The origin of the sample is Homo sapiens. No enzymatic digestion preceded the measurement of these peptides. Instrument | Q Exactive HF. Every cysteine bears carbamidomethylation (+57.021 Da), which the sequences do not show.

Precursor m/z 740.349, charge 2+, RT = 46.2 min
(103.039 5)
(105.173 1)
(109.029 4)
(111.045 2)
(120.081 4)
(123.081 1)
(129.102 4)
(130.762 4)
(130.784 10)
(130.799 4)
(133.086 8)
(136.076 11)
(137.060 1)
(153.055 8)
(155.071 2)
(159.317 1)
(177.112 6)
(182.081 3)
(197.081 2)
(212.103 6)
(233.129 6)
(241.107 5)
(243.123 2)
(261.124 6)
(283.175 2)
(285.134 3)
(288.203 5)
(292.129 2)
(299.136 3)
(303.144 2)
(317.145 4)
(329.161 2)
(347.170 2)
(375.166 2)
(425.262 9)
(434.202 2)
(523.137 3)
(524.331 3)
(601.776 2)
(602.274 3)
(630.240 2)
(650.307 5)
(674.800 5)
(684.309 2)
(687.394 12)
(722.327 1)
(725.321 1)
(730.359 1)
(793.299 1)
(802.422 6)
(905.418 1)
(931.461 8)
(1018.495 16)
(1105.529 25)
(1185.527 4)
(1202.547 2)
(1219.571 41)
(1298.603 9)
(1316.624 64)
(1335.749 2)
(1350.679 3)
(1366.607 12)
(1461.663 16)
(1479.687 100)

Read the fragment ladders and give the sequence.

Since the precursor at m/z 740.349 has charge 2+, its neutral mass is 1478.683 Da.

The y-ion series, read from the C-terminus, with a start of 19.018 (water plus a proton):
y2 288.203: +269.185 = possibly L/I + R (order not shown)
y3 425.262: +137.059 = H
y4 524.331: +99.069 = V
y5 687.394: +163.063 = Y
y6 802.422: +115.028 = D
y7 931.461: +129.039 = E
y8 1018.495: +87.034 = S
y9 1105.529: +87.034 = S
y10 1219.571: +114.042 = N
y11 1316.624: +97.053 = P
The whole peptide (MH+) lies 163.07 above the last y ion, matching Y

b series (read from the N-terminus; start 1.007, a proton):
b2 261.124: +260.117 = possibly L/I + M(+15.99), or P + Y (order not shown)
b3 375.166: +114.042 = N
b? 793.299: +418.133 = an unread stretch

Reading, N- to C-terminus: YPNSSEDYVH(269.185 Da) (unresolved stretches are given as masses).

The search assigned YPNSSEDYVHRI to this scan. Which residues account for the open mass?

269.185: RI, 269.185 by calculation
The whole peptide comes to 1478.679 Da, against 1478.683 measured.

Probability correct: 99%
Marked peaks:
mz,ion
136.076,imm Y
212.103,int(PN)
233.129,a2+
261.124,b2+
288.203,y2+
299.136,int(PNS)
347.170,a3+
375.166,b3+
425.262,y3+
524.331,y4+
601.776,y10-NH3++
630.240,int(PNSSED)
650.307,y11-NH3++
674.800,b11++
687.394,y5+
793.299,b7+
802.422,y6+
931.461,y7+
1018.495,y8+
1105.529,y9+
1202.547,y10-NH3+
1219.571,y10+
1298.603,y11-H2O+
1316.624,y11+
1479.687,parent+